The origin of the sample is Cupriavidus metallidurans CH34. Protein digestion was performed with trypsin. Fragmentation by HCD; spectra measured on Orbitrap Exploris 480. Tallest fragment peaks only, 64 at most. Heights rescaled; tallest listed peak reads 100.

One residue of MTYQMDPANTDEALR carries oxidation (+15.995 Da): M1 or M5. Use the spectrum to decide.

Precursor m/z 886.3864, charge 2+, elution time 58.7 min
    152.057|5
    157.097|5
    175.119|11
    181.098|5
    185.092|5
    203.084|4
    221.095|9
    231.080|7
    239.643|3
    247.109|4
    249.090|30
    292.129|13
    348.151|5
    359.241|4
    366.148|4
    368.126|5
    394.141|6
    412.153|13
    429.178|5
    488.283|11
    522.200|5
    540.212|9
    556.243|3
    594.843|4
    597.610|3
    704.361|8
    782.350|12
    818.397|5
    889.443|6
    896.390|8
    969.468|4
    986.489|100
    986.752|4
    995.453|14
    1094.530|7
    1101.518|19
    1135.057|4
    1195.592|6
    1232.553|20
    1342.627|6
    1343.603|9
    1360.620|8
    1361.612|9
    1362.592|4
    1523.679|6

The site of modification is M1; the peptide is M(ox)TYQMDPANTDEALR. Take b2 at 249.090, b3 at 412.153 and y11 at 1232.553: this evidence fits M1 and not M5.

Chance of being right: 0.99
Fragment matches:
175.12	y1
185.09	b2-CH4SO
221.10	a2
231.08	b2-H2O
249.09	b2
292.13	int. YQ
359.24	y3
394.14	b3-H2O
412.15	b3
488.28	y4
522.20	b4-H2O
540.21	b4
704.36	y6
818.40	y7
889.44	y8
969.47	y9-NH3
986.49	y9
1101.52	y10
1232.55	y11
1343.60	y12-NH3
1360.62	y12
1361.61	y12 13C
1523.68	y13